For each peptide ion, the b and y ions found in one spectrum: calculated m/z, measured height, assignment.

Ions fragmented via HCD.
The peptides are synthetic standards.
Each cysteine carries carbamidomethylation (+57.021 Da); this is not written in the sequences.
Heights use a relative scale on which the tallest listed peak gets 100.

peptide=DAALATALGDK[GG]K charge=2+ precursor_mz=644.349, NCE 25
147.113 (10%) = y1;
187.071 (19%) = b2;
258.108 (82%) = b3;
371.193 (38%) = b4;
389.251 (15%) = y2;
442.230 (33%) = b5;
459.256 (2%) = y8^2;
504.278 (8%) = y3;
515.798 (10%) = y9^2;
543.277 (15%) = b6;
551.317 (11%) = y10^2;
561.299 (64%) = y4;
586.835 (2%) = y11^2;
614.314 (14%) = b7;
674.383 (56%) = y5;
727.398 (14%) = b8;
745.420 (44%) = y6;
784.420 (2%) = b9;
846.468 (98%) = y7;
917.505 (100%) = y8;
1030.589 (22%) = y9;
1101.626 (3%) = y10;
1141.585 (2%) = b11

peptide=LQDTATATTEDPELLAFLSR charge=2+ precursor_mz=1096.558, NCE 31
175.119 (6%) = y1;
242.150 (22%) = b2;
262.151 (8%) = y2;
357.177 (16%) = b3;
375.235 (10%) = y3;
458.225 (7%) = b4;
522.303 (14%) = y4;
529.262 (8%) = b5;
593.341 (16%) = y5;
630.309 (4%) = b6;
701.346 (3%) = b7;
706.425 (10%) = y6;
819.509 (8%) = y7;
1045.604 (100%) = y9;
1160.631 (18%) = y10;
1289.674 (13%) = y11;
1390.721 (24%) = y12;
1491.769 (33%) = y13;
1562.806 (17%) = y14;
1663.854 (18%) = y15;
1734.891 (6%) = y16;
1835.938 (2%) = y17;
1950.965 (3%) = y18

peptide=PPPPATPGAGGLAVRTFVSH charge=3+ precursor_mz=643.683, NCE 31
156.077 (100%) = y1;
195.113 (39%) = b2;
243.109 (46%) = y2;
342.177 (4%) = y3;
458.754 (4%) = y8^2;
543.806 (2%) = y10^2;
561.303 (4%) = b6;
572.317 (4%) = y11^2;
636.346 (2%) = y13^2;
684.873 (37%) = y14^2;
735.397 (11%) = y15^2;
746.394 (4%) = y6;
770.915 (4%) = y16^2;
794.436 (4%) = b17^2;
819.442 (30%) = y17^2;
843.970 (17%) = b18^2;
845.463 (4%) = y7;
867.968 (98%) = y18^2;
887.486 (24%) = b19^2;
900.457 (7%) = b11;
916.500 (15%) = y8;
1143.627 (2%) = y11;
1368.738 (7%) = y14

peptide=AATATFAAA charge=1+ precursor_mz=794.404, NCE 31
143.081 (33%) = b2;
244.129 (100%) = b3;
315.166 (79%) = b4;
416.214 (69%) = b5;
563.282 (97%) = b6;
634.320 (87%) = b7

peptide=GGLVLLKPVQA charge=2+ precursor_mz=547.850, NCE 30
218.114 (21%) = y2;
228.134 (100%) = b3;
327.203 (61%) = b4;
328.211 (6%) = y6^2;
414.235 (79%) = y4;
440.287 (34%) = b5;
542.330 (50%) = y5;
553.371 (18%) = b6;
655.414 (68%) = y6;
768.498 (92%) = y7;
778.519 (10%) = b8;
867.566 (24%) = y8;
877.587 (18%) = b9

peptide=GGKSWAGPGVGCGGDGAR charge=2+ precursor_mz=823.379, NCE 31
175.119 (13%) = y1;
243.145 (10%) = b3;
303.178 (33%) = y3;
330.177 (21%) = b4;
516.257 (5%) = b5;
530.235 (5%) = y12^2;
532.247 (8%) = y6;
587.294 (15%) = b6;
644.315 (10%) = b7;
692.278 (5%) = y7;
749.299 (38%) = y8;
766.357 (8%) = y16^2;
794.868 (3%) = y17^2;
848.368 (5%) = y9;
897.458 (8%) = b10;
905.389 (8%) = y10;
1002.442 (62%) = y11;
1059.464 (100%) = y12;
1130.501 (64%) = y13;
1316.580 (23%) = y14;
1403.612 (26%) = y15

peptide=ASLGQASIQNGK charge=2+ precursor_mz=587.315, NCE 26
147.113 (3%) = y1;
159.076 (12%) = b2;
204.134 (11%) = y2;
272.160 (5%) = b3;
318.177 (24%) = y3;
329.182 (16%) = b4;
423.227 (9%) = y8^2;
446.236 (25%) = y4;
451.738 (8%) = y9^2;
457.241 (17%) = b5;
508.280 (48%) = y10^2;
528.278 (13%) = b6;
551.796 (10%) = y11^2;
559.320 (18%) = y5;
615.310 (3%) = b7;
646.352 (71%) = y6;
717.389 (100%) = y7;
728.394 (3%) = b8;
845.448 (26%) = y8;
856.452 (3%) = b9;
902.469 (100%) = y9;
970.495 (2%) = b10;
1015.553 (12%) = y10;
1102.585 (2%) = y11

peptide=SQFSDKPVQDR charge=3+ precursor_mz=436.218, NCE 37
175.119 (23%) = y1;
216.098 (17%) = b2;
290.146 (4%) = y2;
307.666 (6%) = y5^2;
371.714 (4%) = y6^2;
418.204 (11%) = y3;
472.743 (4%) = y8^2;
517.273 (13%) = y4;
546.278 (2%) = y9^2;
614.326 (100%) = y5;
742.421 (10%) = y6;
857.448 (5%) = y7;
944.480 (3%) = y8